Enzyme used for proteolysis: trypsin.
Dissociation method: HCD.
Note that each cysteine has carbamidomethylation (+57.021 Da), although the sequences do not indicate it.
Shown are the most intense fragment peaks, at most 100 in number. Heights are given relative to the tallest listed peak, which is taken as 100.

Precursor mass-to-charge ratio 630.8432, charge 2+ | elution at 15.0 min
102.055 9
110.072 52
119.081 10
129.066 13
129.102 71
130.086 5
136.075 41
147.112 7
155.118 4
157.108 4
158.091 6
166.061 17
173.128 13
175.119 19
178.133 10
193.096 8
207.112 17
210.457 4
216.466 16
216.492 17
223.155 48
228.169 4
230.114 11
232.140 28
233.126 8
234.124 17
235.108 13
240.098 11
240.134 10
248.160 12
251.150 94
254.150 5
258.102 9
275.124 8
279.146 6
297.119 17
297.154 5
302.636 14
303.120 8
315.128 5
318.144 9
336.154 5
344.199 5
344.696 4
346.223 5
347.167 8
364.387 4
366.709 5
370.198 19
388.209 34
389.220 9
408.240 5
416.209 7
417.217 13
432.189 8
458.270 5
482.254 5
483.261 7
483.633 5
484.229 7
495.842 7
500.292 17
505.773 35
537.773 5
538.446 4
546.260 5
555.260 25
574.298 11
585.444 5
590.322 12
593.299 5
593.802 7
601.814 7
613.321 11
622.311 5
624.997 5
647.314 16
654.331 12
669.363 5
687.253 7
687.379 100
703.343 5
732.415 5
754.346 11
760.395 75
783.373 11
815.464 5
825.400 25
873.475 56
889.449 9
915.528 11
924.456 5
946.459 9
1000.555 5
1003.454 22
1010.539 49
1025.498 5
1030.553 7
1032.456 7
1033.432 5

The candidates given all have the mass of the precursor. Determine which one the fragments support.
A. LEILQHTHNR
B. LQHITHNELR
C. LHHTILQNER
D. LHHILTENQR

Answer: D, LHHILTENQR. b and y ions that find a matching peak: 2 for A, 2 for B, 8 for C and 11 for D.

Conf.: confident
Fragment assignments:
  175.119 y1+
  417.217 y3+
  546.260 y4+
  647.314 y5+
  760.395 y6+
  873.475 y7+
  1010.539 y8+
  505.773 y8++
  574.298 y9++
  251.150 b2+
  388.209 b3+
  157.108 y1-H2O+
  158.091 y1-NH3+
  370.198 b3-H2O+
  223.155 a2+
  102.055 imm(E)
  110.072 imm(H)